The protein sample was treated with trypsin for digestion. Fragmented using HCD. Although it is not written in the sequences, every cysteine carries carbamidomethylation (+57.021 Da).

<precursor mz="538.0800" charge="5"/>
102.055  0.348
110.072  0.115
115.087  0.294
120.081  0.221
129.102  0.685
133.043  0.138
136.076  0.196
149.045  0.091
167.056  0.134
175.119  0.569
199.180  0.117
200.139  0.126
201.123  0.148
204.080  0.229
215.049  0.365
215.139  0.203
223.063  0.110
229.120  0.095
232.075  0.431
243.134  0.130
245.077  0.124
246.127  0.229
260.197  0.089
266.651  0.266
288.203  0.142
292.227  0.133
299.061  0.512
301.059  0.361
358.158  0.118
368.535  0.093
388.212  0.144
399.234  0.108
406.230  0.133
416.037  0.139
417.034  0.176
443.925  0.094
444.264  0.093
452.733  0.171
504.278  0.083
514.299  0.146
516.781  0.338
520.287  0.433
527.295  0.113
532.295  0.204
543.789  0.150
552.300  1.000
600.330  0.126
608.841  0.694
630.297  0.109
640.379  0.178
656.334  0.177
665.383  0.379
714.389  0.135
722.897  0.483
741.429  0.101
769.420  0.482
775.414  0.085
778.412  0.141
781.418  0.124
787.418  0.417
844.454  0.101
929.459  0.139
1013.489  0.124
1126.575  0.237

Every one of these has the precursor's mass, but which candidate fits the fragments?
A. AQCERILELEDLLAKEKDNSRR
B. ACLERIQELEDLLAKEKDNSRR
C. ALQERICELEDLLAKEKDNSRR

Result: B, ACLERIQELEDLLAKEKDNSRR.

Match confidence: 0.90
Peak identities: {"immonium E": 102.055, "immonium C(cam)": 133.043, "y(1)": 175.119, "internal AK": 200.139, "internal DL-28": 201.123, "a(2)": 204.080, "internal LE-28": 215.139, "internal DL": 229.120, "b(2)": 232.075, "internal LE": 243.134, "internal ED": 245.077, "y(4)^2": 266.651, "internal LED": 358.158, "y(9)^3": 368.535, "y(6)^2": 388.212, "internal LER": 399.234, "y(10)^3": 406.230, "y(11)^3": 443.925, "y(7)^2": 452.733, "y(8)^2": 516.781, "internal ERIQ": 527.295, "y(4)": 532.295, "y(9)-17^2": 543.789, "y(9)^2": 552.300, "y(10)-17^2": 600.330, "y(10)^2": 608.841, "b(5)": 630.297, "y(11)^2": 665.383, "y(12)-17^2": 714.389, "y(12)^2": 722.897, "y(6)": 775.414, "y(13)-18^2": 778.412, "y(19)^3": 781.418, "y(13)^2": 787.418, "b(19)-17^2": 1126.575}